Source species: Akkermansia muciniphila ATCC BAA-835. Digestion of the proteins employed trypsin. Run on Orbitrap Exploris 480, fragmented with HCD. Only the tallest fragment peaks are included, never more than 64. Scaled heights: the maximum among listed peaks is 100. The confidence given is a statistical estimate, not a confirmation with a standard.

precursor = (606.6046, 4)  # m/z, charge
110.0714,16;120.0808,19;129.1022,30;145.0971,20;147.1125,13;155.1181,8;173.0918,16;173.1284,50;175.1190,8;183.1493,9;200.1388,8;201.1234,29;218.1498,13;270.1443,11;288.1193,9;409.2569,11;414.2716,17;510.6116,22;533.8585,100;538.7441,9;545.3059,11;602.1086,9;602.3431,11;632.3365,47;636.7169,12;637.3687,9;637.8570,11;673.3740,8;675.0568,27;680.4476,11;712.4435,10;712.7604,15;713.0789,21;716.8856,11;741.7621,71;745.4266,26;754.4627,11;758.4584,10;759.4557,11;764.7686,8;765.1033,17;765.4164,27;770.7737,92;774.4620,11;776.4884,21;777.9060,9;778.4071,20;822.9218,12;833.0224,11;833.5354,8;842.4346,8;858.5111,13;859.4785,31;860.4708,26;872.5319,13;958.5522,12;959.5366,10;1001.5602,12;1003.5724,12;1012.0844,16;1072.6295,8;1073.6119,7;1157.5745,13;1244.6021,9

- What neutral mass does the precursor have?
  A neutral mass of 2422.389 Da follows from (m/z − 1.00728) × 4.

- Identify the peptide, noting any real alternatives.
  LSSIDDQIKEIDARLAKIPVAK
Assignment confidence: very strong, 99%

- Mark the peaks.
  129.1022 (y1-18) | 147.1125 (y1) | 173.1284 (a2) | 200.1388 (y2-18) | 201.1234 (b2) | 218.1498 (y2) | 270.1443 (b3-18) | 414.2716 (y4) | 533.8585 (y10^2) | 602.1086 (precursor-18^4) | 602.3431 (precursor-17^4) | 636.7169 (y17^3) | 675.0568 (y18^3) | 712.4435 (y13^2) | 712.7604 (y19^3) | 741.7621 (y20^3) | 770.7737 (y21^3) | 776.4884 (y14^2) | 833.0224 (y15^2) | 1003.5724 (y18-17^2) | 1012.0844 (y18^2)
Probably co-isolated: FQDKILIVNLSQLER (3+), giving 175.1190 (y1) | 545.3059 (y4) | 632.3365 (b5) | 745.4266 (b6) | 858.5111 (b7)